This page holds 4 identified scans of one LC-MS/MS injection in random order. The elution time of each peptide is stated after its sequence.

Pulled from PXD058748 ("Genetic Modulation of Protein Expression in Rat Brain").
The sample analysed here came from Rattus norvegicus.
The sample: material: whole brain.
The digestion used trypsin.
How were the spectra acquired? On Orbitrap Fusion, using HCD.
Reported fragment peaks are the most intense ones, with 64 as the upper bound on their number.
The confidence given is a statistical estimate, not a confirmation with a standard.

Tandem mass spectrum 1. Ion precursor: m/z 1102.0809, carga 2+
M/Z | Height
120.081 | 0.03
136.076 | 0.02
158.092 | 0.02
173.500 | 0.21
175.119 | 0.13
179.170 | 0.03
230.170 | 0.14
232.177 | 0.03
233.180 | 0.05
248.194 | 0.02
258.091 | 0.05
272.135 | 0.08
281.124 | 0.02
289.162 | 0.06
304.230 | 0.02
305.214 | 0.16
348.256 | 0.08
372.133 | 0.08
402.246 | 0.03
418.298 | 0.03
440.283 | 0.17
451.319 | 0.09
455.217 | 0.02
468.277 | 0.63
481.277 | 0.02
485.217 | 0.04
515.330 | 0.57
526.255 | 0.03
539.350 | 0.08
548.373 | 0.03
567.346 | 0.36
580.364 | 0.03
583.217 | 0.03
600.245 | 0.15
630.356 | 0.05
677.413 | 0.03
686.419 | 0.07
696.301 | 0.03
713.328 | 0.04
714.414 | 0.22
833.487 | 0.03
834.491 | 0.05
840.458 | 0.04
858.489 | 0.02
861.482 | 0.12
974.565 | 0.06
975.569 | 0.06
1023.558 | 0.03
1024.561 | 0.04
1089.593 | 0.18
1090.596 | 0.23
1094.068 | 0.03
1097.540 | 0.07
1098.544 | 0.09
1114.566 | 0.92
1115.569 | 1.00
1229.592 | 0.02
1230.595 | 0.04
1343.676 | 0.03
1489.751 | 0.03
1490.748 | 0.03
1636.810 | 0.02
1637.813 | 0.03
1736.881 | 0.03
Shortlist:
- (tmtpro)-YVFFLDPC(cam)NLDLINR (confidence 99%)
Explained peaks: 1115.569: y9 M+1, 1114.566: y9, 468.277: b1, 515.330: y4, 567.346: b2, 1090.596: b6 M+1, 714.414: b3, 1089.593: b6, 440.283: a1, 305.214: whole tag, 600.245: internal PC(cam)NLD, 175.119: y1, 861.482: b4, 1098.544: y9-17 M+1, 272.135: y2-17, 539.350: a2, 372.133: internal PC(cam)N, 1097.540: y9-17, 686.419: a3, 975.569: b5 M+1, 289.162: y2, 974.565: b5, 258.091: internal PC(cam), 630.356: y5, 485.217: internal PC(cam)NL, 713.328: internal PC(cam)NLDL, 840.458: y7-17, 833.487: a4, 120.081: immonium F, 1637.813: y13 M+1, 1490.748: y12 M+1, 1489.751: y12, 402.246: y3, 1636.810: y13, 158.092: y1-17, 1229.592: y10, 136.076: immonium Y
RT: 98.5 min

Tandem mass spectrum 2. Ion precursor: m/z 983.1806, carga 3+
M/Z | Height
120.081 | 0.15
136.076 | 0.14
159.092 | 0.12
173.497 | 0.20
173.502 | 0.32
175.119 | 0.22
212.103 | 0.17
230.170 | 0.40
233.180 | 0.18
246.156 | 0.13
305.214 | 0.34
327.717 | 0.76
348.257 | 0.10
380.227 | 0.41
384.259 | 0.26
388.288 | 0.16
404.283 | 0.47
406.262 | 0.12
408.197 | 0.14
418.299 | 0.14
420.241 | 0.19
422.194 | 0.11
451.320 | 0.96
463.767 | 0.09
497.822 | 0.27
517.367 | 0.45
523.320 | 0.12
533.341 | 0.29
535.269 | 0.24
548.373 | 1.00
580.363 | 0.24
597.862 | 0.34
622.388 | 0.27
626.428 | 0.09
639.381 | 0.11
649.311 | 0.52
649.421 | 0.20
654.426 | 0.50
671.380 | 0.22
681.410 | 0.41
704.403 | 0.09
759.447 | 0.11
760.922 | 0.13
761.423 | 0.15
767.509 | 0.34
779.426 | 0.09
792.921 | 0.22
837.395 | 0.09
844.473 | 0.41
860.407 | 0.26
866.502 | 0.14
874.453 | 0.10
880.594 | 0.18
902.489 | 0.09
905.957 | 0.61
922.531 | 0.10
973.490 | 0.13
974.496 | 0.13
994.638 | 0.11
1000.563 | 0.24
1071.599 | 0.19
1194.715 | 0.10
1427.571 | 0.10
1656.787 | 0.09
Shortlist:
- (tmtpro)-VIHIINAEM(ox)ENYEAGVYTEK(tmtpro) (confidence 99%)
Explained peaks: 451.320: y1, 327.717: b3^2+, 654.426: b3, 404.283: b1, 517.367: b2, 844.473: y4, 681.410: y3, 597.862: b8^2+, 305.214: whole tag, 767.509: b4, 533.341: b7^2+, 497.822: b6^2+, 384.259: b4^2+, 1000.563: y6, 580.363: y2, 792.921: b11^2+, 671.380: b9^2+, 1071.599: y7, 880.594: b5, 136.076: immonium Y, 974.496: b14^2+, 994.638: b6, 874.453: b12^2+, 1194.715: b8, 626.428: a3
RT: 86.9 min

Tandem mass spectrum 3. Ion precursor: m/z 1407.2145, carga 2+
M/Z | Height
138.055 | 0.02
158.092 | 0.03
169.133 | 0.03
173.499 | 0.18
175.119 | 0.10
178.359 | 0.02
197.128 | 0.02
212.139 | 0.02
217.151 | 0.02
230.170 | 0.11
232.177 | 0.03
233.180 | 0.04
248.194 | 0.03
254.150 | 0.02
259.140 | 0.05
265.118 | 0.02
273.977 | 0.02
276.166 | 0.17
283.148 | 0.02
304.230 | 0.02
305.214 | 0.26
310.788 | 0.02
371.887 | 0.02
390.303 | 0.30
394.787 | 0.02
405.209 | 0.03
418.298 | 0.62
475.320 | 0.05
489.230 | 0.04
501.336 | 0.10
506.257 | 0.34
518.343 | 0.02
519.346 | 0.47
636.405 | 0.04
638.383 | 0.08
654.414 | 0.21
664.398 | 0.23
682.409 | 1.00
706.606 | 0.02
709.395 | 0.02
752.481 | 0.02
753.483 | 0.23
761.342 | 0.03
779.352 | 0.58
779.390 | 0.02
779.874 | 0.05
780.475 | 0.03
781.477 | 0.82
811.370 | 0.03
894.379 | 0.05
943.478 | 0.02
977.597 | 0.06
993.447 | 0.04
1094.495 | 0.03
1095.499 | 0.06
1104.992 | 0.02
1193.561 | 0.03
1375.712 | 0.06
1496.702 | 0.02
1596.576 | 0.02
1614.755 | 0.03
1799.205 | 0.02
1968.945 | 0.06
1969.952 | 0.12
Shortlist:
- (tmtpro)-ITYVPVTGGPPSM(ox)VTVDGTDTETR (confidence 99%)
Explained peaks: 682.409: b3, 781.477: b4, 418.298: b1, 779.352: y7, 519.346: b2, 506.257: y4, 390.303: a1, 305.214: whole tag, 664.398: b3-18, 753.483: a4, 654.414: a3, 276.166: y2, 1969.952: y20-64 M+1, 175.119: y1, 501.336: b2-18, 977.597: b6, 1968.945: y20-64, 894.379: y8, 259.140: y2-17, 993.447: y9, 489.230: y4-17, 169.133: internal VP-28, 1094.495: y10, 811.370: y15^2+, 405.209: y3, 1614.755: y16-64, 761.342: y7-18, 1193.561: y11, 158.092: y1-17, 265.118: internal TY, 197.128: internal VP
RT: 71.8 min

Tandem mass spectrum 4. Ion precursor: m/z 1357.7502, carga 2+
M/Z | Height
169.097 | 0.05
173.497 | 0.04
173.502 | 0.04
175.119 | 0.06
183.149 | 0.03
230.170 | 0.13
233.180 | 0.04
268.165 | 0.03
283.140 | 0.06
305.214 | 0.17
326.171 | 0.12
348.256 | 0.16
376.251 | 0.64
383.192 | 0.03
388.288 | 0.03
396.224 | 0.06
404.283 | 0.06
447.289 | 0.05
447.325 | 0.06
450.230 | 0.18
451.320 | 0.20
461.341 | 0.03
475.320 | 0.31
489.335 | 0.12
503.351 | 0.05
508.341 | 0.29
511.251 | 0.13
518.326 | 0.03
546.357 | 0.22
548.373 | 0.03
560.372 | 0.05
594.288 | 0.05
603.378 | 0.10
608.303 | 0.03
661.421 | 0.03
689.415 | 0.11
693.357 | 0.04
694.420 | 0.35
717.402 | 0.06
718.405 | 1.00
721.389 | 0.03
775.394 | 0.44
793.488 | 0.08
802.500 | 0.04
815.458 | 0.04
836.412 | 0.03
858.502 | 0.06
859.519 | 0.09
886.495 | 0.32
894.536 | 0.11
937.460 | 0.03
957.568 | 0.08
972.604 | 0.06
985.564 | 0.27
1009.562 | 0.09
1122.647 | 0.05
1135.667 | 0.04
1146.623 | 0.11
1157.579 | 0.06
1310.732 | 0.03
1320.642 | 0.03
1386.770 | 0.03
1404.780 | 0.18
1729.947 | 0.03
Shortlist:
- (tmtpro)-AVAGDPAVPLDPGQLDTVWGK(tmtpro) (confidence 99%)
Explained peaks: 718.405: b5, 376.251: b1, 694.420: y3, 886.495: b7, 475.320: b2, 508.341: y2, 985.564: b8, 546.357: b3, 451.320: y1, 1404.780: y10, 305.214: whole tag, 348.256: a1, 511.251: internal PGQLD, 326.171: internal PLD, 894.536: y5, 603.378: b4, 1009.562: y6, 957.568: a8, 793.488: y4, 396.224: internal PGQL, 447.325: a2, 283.140: internal PGQ, 858.502: a7, 169.097: internal PA, 1122.647: y7, 815.458: b6, 268.165: internal PAV, 1729.947: y13, 1310.732: b11, 1386.770: y10-18, 608.303: internal PLDPGQ, 383.192: internal DPAV
RT: 93.1 min